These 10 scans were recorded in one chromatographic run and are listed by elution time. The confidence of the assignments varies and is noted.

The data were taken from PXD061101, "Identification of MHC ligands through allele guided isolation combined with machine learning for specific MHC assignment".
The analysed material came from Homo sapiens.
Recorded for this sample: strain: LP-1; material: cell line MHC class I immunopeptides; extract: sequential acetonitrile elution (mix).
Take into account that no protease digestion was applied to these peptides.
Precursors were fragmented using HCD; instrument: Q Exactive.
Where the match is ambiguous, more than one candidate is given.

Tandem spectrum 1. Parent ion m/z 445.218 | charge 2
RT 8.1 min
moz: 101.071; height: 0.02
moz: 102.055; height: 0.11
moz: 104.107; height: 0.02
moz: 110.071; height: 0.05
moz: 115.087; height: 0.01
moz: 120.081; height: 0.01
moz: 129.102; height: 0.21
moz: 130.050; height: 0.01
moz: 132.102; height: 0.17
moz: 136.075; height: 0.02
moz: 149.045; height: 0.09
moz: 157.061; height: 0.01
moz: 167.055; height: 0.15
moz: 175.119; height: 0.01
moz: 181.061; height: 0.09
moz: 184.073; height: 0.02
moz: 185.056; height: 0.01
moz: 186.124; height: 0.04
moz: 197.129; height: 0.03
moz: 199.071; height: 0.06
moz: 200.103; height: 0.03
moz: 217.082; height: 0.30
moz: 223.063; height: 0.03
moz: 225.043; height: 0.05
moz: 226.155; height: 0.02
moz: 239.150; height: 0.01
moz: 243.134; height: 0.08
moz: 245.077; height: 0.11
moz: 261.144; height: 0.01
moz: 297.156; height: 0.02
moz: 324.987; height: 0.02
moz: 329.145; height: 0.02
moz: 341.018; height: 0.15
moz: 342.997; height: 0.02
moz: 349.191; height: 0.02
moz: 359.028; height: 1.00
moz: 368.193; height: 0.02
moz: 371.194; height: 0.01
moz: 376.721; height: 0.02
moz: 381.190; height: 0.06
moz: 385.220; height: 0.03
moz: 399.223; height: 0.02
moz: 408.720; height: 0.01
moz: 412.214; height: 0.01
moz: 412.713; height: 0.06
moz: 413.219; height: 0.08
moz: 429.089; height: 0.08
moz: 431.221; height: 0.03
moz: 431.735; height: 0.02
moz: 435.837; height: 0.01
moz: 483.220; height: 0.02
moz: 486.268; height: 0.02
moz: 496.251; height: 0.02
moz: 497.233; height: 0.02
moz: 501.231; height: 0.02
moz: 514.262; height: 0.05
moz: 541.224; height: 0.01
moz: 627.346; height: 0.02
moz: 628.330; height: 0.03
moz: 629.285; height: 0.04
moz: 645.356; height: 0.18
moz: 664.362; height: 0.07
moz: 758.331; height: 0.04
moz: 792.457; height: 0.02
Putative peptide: DEGKAQEL
Probability: 75%
Close rivals: EDIRDEL (confidence 10%)
Fragment matches (best match): 101.07 imm. Q, 102.06 imm. E, 132.10 y1, 217.08 a2, 243.13 y2-H2O, 245.08 b2, 261.14 y2, 329.15 internal AQE, 371.19 y3-H2O, 385.22 internal GKAQ, 483.22 b5-H2O, 501.23 b5, 627.35 y6-H2O, 628.33 y6-NH3, 629.29 b6, 645.36 y6, 758.33 b7

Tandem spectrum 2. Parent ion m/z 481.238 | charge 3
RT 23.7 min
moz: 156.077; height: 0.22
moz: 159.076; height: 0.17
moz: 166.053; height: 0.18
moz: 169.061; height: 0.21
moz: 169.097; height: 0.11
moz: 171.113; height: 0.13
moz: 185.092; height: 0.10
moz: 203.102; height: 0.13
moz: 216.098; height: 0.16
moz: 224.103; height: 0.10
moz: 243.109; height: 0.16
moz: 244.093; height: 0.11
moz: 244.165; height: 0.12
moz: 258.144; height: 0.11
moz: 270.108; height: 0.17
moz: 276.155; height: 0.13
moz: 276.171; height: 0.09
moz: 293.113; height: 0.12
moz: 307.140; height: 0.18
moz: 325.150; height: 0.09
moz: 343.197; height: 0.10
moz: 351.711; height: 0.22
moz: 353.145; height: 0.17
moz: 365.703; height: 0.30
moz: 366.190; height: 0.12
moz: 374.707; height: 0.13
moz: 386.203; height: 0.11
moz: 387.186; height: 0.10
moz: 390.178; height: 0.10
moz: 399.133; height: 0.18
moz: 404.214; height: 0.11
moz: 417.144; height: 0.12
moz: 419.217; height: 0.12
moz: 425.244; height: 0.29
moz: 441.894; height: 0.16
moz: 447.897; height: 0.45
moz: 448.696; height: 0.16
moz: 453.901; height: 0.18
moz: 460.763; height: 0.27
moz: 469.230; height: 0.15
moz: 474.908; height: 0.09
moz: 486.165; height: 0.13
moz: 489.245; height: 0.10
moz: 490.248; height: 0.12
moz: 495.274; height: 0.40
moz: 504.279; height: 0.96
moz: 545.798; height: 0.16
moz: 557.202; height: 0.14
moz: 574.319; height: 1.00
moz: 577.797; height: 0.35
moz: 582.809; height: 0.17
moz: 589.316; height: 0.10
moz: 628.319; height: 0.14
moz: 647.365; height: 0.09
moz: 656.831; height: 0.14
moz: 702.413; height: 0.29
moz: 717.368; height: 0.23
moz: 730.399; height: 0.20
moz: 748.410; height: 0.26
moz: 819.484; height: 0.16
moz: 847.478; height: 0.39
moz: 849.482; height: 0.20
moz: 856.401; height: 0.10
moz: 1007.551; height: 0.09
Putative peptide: none found

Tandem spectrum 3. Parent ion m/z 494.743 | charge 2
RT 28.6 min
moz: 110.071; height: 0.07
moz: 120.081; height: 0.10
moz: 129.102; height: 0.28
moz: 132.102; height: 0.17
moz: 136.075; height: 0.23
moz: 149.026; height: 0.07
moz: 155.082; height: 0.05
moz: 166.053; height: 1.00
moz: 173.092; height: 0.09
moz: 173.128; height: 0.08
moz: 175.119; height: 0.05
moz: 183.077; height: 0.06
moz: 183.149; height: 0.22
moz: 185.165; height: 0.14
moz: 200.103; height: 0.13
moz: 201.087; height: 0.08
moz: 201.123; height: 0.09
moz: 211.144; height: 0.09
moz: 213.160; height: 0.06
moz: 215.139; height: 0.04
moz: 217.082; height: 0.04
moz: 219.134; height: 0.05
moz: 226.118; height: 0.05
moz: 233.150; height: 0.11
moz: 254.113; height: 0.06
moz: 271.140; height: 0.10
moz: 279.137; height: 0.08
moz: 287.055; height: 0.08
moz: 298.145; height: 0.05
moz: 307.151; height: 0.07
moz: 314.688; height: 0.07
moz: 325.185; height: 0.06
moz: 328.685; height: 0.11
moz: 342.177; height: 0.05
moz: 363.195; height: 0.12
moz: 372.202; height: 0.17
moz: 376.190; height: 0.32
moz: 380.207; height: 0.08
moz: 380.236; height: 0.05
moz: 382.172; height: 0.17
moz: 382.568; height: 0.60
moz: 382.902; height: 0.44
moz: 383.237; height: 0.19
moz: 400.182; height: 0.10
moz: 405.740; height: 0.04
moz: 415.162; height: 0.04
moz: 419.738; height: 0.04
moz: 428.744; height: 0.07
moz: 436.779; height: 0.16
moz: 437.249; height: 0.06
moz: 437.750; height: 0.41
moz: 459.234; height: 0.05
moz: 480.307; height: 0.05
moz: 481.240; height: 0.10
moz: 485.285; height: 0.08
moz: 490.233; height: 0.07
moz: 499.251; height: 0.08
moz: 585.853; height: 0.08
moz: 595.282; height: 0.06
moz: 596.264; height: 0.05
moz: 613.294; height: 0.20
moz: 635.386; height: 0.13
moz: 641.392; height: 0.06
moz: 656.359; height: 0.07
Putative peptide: unassigned

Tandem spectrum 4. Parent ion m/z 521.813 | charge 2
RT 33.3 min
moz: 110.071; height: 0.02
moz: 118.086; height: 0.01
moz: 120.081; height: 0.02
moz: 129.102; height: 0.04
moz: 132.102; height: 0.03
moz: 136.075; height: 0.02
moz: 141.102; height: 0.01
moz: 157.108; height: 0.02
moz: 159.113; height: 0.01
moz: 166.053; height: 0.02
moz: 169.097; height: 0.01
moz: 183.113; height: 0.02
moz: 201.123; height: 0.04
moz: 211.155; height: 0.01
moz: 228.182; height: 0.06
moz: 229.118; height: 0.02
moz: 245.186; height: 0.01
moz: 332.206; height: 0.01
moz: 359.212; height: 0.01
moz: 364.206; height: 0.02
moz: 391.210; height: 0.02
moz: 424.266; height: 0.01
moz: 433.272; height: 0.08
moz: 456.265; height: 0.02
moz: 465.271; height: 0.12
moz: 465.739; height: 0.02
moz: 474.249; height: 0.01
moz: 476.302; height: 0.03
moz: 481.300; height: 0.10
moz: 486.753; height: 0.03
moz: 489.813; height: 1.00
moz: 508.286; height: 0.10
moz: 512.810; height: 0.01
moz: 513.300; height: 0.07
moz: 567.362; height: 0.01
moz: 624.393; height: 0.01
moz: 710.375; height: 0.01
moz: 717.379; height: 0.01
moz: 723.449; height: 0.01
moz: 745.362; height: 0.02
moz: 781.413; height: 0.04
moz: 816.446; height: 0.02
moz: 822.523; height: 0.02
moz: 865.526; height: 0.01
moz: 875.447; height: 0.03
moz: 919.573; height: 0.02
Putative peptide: RVM(ox)APRALL
Probability: 85%
Protein: HLA class I histocompatibility antigen, C alpha chain (HLA-C, P10321)
Organism: Homo sapiens
Fragment matches: 132.10 y1, 228.18 a2, 229.12 b4-NH3(2+), 245.19 y2, 364.21 b6(2+), 391.21 b7-NH3(2+), 456.27 b8(2+), 474.25 b4, 489.81 precursor-CH4SO(2+), 512.81 precursor-H2O(2+), 513.30 precursor-NH3(2+), 710.38 b6-NH3, 723.45 y7-CH4SO, 781.41 b7-NH3, 822.52 y8-CH4SO

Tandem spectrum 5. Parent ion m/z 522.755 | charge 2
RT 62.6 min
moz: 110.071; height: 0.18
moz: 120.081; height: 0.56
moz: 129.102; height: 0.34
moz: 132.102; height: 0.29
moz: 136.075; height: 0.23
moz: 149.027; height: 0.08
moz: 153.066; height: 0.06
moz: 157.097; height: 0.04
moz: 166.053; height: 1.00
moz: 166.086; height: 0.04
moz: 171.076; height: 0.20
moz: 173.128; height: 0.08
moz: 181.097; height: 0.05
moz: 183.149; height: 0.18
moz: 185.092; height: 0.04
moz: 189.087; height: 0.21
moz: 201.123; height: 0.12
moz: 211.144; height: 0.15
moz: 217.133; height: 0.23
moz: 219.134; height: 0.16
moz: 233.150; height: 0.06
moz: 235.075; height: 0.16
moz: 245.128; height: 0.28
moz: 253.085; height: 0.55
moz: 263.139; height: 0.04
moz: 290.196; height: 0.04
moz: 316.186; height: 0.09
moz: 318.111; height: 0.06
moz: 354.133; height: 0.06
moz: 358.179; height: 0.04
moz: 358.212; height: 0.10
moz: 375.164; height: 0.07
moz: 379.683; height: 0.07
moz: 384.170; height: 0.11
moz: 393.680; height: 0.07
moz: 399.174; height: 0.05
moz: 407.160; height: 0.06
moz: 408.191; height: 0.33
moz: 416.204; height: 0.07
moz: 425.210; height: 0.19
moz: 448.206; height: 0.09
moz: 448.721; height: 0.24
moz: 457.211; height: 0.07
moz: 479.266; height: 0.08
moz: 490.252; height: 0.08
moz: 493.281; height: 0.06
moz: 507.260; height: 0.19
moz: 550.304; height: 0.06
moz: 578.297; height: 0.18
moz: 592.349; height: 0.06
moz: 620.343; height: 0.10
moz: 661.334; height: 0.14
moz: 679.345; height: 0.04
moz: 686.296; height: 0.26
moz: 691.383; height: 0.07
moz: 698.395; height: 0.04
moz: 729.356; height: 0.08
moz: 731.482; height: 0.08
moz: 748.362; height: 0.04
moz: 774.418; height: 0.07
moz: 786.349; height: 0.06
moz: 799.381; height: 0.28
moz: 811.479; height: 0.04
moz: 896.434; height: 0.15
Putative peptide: IPFYVATSM(ox)
Probability: 95%
Protein: Inactive hydroxysteroid dehydrogenase-like protein 1 (HSDL1, Q3SXM5)
Organism: Homo sapiens
Fragment matches: 120.08 imm. F, 136.08 imm. Y, 166.05 y1, 183.15 a2, 189.09 y2-CH4SO, 211.14 b2, 235.08 y2-H2O, 253.09 y2, 354.13 y3, 358.21 b3, 407.16 y4-H2O, 408.19 internal PFY, 507.26 internal PFYV, 578.30 internal PFYVA, 592.35 a5, 620.34 b5, 679.35 internal PFYVAT, 691.38 b6, 774.42 b7-H2O

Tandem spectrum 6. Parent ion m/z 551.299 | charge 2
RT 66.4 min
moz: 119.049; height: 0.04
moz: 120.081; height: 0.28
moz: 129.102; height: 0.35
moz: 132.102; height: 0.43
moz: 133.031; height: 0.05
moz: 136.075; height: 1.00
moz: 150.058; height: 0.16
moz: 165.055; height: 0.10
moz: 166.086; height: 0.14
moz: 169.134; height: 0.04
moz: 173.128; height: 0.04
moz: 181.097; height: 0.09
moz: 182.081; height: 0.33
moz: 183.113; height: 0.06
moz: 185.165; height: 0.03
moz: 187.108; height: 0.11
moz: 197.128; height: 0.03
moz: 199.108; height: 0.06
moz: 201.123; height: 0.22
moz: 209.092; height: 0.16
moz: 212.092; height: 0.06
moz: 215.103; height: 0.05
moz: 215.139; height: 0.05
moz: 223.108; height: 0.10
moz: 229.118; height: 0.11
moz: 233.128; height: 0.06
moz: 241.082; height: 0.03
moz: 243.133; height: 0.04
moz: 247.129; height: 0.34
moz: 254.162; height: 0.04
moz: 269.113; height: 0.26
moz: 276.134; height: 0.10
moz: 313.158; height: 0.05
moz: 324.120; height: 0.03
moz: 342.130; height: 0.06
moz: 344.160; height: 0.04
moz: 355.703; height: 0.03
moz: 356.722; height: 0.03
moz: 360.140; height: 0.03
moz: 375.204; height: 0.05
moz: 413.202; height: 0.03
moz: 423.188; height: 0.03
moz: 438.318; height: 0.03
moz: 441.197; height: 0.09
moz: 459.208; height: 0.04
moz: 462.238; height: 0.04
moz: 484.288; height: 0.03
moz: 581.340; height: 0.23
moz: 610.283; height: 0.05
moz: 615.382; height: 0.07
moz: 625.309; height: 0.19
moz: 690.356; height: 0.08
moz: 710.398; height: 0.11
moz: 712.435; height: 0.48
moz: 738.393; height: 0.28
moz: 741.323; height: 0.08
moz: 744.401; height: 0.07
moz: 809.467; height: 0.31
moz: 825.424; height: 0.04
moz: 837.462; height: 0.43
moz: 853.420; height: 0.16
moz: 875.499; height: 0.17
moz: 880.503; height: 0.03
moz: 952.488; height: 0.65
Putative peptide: EPYPRLVDL
Probability: 95%
Protein: Frizzled-3 (FZD3, Q9NPG1)
Organism: Homo sapiens
Fragment matches: 132.10 y1, 136.08 imm. Y, 187.11 internal VD-CO, 199.11 a2, 209.09 b2-H2O, 215.10 internal VD, 229.12 y2-H2O, 247.13 y2, 254.16 internal PR, 313.16 b5-H2O(2+), 356.72 y6(2+), 484.29 internal RLVD, 581.34 internal PRLVD, 615.38 y5, 625.31 b5-H2O, 712.44 y6, 738.39 b6-H2O, 837.46 b7-H2O, 875.50 y7, 952.49 b8-H2O

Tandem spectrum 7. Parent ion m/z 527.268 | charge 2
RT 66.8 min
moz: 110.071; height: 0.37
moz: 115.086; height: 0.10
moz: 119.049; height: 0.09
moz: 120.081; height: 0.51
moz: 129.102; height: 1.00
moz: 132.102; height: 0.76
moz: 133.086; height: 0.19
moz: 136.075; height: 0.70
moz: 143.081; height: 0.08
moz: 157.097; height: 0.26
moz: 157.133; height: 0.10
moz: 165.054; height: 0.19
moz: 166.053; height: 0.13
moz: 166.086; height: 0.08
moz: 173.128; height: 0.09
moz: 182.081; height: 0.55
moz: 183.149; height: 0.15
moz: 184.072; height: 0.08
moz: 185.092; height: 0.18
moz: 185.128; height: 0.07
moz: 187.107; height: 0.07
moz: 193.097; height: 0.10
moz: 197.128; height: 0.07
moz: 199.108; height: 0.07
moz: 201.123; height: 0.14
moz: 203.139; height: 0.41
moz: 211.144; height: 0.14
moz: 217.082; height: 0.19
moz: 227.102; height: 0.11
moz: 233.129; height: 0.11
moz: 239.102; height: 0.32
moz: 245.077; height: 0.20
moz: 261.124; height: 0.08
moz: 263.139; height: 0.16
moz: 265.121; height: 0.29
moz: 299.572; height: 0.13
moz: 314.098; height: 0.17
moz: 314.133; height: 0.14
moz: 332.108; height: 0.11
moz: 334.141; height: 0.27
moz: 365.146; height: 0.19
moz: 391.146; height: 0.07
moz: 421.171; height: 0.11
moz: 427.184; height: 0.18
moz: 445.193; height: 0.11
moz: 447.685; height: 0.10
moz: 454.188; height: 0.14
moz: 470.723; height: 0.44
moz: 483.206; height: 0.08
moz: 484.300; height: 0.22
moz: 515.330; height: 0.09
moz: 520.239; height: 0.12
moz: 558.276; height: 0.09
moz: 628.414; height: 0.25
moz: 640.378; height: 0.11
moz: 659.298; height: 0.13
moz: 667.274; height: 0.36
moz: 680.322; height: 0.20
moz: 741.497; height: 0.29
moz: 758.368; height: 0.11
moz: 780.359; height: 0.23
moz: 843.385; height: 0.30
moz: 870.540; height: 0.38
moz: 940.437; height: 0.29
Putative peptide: YEQVM(ox)IAAL
Probability: 98%
Protein: ER membrane protein complex subunit 2 (EMC2, Q15006)
Organism: Homo sapiens
Fragment matches: 132.10 y1, 136.08 imm. Y, 185.13 y2-H2O, 203.14 y2, 265.12 a2, 421.17 b3, 520.24 b4, 667.27 b5, 780.36 b6

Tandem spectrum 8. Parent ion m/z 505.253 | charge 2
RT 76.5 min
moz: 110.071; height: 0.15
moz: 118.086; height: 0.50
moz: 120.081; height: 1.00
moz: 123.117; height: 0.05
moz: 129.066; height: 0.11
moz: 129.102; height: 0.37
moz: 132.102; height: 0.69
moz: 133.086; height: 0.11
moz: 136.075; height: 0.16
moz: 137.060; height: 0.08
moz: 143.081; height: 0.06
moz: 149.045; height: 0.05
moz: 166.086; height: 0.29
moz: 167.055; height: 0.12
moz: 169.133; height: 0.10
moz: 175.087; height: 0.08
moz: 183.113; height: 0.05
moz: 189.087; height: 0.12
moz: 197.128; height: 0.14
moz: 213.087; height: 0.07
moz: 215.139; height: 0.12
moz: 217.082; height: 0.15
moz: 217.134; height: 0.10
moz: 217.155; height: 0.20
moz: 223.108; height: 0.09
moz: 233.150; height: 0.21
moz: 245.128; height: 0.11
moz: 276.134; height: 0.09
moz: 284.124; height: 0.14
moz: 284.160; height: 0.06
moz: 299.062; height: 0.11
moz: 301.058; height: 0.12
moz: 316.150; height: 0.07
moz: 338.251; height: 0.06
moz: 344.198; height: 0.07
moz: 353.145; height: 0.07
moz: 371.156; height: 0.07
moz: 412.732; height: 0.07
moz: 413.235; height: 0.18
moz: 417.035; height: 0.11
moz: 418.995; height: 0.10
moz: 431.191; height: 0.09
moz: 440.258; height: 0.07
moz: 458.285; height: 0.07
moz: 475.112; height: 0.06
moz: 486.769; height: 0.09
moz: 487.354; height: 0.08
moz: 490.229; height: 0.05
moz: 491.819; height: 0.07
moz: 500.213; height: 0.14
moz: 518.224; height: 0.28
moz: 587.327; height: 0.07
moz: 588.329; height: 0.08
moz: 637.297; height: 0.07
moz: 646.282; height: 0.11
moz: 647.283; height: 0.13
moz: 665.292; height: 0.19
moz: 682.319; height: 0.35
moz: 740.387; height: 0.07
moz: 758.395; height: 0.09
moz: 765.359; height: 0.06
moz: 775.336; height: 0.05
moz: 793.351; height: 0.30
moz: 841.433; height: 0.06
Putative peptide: FPDASFQVV
Probability: 95%
Protein: eEF1A lysine and N-terminal methyltransferase (METTL13, Q8N6R0)
Organism: Homo sapiens
Fragment matches: 118.09 y1, 120.08 imm. F, 217.13 a2, 217.16 y2, 245.13 b2, 284.12 internal PDA, 371.16 internal PDAS, 431.19 b4, 490.23 a5, 500.21 b5-H2O, 518.22 b5, 637.30 a6, 646.28 internal PDASFQ, 647.28 b6-H2O, 665.29 b6, 765.36 a7, 775.34 b7-H2O, 793.35 b7

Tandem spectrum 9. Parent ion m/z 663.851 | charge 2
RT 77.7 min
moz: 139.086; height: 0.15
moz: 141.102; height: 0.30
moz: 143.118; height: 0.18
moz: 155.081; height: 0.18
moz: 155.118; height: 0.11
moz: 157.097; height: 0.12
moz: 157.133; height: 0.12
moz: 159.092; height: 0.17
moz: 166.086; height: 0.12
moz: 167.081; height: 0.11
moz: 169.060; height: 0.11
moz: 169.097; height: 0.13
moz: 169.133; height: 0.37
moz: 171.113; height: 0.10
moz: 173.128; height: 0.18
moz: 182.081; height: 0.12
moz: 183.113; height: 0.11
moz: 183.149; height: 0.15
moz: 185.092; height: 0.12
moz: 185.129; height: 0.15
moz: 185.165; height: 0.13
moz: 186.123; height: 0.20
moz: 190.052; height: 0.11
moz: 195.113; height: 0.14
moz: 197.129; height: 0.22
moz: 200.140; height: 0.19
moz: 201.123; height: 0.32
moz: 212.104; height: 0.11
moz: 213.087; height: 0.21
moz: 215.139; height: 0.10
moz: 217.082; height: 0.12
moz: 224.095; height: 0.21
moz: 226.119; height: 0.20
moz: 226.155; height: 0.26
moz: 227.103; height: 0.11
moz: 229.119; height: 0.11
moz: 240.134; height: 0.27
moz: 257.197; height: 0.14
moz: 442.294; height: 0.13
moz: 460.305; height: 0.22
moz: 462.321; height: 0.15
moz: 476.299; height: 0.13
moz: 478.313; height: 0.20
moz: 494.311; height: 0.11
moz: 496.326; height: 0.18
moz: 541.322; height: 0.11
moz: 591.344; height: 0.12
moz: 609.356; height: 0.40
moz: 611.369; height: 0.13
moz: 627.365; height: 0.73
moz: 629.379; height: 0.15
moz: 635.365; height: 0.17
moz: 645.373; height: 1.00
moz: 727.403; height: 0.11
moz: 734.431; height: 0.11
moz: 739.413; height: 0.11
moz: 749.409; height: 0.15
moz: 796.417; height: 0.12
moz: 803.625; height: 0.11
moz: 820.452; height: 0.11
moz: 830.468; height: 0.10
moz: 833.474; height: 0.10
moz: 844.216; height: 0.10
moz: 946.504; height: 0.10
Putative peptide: no peptide assigned

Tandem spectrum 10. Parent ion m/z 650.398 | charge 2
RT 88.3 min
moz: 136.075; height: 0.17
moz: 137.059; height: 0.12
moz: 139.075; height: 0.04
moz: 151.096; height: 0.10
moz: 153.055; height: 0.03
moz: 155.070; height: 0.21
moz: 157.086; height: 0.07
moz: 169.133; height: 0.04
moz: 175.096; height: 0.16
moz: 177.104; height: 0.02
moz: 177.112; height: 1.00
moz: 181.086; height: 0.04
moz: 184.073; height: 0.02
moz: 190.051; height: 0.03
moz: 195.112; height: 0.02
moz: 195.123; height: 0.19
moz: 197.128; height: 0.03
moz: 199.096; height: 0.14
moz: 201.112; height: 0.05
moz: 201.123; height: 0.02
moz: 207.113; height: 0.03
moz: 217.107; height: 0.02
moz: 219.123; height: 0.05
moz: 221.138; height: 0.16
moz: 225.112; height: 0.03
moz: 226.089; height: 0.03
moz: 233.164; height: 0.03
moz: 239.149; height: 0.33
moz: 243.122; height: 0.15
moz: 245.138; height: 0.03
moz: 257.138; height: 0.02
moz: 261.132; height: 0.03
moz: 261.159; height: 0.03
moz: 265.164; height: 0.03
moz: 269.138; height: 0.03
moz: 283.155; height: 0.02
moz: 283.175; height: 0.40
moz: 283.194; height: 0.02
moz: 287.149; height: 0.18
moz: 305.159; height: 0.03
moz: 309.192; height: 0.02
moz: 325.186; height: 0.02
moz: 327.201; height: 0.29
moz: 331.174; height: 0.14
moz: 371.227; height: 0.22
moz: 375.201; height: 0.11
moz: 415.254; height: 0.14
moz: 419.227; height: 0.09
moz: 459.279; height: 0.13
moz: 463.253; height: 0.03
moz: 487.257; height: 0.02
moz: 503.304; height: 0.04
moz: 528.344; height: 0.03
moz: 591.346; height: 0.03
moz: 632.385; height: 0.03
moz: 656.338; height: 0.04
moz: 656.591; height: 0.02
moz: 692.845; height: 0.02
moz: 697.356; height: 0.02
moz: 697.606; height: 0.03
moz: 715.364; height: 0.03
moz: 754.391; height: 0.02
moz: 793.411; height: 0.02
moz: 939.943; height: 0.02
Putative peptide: none found